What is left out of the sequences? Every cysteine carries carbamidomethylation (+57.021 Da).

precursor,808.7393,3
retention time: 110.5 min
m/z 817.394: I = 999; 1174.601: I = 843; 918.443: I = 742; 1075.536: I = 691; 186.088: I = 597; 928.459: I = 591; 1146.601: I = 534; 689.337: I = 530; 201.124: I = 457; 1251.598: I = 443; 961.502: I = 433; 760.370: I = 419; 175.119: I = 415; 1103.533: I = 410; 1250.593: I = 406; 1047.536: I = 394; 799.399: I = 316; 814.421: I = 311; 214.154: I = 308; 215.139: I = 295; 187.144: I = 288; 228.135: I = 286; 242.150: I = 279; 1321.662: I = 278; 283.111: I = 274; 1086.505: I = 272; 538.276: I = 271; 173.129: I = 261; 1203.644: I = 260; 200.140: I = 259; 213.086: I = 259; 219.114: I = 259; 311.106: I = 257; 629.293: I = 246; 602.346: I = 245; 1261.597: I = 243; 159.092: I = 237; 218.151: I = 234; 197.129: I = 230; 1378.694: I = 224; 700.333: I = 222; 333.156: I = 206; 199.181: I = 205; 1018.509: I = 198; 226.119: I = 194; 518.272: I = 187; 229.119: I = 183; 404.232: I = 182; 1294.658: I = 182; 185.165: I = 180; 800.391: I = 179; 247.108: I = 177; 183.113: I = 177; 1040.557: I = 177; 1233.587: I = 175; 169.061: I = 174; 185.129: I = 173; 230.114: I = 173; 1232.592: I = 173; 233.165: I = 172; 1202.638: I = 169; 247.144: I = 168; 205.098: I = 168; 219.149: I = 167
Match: GQLFRPDNFVFGQTGAGNNWAK
Certainty: 50%
Alternative assignments: GQIFRPDNFVFGQTGAGNNWAK (confidence 50%)
The sequence fits with Ile and with Leu.
Measured neutral mass: 2423.196 Da
What each peak is for the leading candidate: 159.092 -> immonium W, 169.061 -> b2-17, 186.088 -> b2, 200.140 -> y2-18, 201.124 -> y2-17, 205.098 -> FG internal, 213.086 -> PD internal, 214.154 -> QL-28 internal, 218.151 -> y2, 219.149 -> FV-28 internal, 230.114 -> QT internal, 242.150 -> QL internal, 247.144 -> FV internal, 333.156 -> FGQ internal, 404.232 -> y3, 518.272 -> y4, 538.276 -> b9^2, 602.346 -> b5, 689.337 -> y6, 760.370 -> y7, 814.421 -> b7, 817.394 -> y8, 918.443 -> y9, 928.459 -> b8, 1047.536 -> a9, 1075.536 -> b9, 1086.505 -> y11-17, 1103.533 -> y11, 1146.601 -> a10, 1174.601 -> b10, 1232.592 -> y12-18, 1233.587 -> y12-18 isotope, 1250.593 -> y12, 1251.598 -> y12 isotope, 1321.662 -> b11, 1378.694 -> b12

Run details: The digest was prepared with trypsin. Spectrometer: Q Exactive.